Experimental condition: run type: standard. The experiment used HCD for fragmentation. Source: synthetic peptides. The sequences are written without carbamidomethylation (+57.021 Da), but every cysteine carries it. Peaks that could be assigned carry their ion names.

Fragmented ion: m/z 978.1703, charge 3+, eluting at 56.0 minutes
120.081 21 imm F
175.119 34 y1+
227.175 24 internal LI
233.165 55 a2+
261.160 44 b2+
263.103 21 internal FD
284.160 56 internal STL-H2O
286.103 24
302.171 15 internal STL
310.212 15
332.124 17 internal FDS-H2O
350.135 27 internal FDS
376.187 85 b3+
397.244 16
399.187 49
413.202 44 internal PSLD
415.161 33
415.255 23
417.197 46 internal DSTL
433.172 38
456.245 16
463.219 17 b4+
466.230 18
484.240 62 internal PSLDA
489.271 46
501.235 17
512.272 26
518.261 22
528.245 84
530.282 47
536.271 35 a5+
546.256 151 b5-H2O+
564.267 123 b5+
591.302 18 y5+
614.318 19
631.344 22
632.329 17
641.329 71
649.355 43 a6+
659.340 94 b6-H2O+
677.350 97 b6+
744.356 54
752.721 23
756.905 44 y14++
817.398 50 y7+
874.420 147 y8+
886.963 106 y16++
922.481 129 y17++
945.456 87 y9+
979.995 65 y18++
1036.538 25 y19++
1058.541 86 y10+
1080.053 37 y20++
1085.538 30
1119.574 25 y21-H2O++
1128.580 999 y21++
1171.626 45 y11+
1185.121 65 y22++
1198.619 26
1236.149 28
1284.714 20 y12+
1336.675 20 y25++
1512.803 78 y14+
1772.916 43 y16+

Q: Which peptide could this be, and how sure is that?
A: IFDSTLPSLDAPYPMLILAGPEACGKR - firm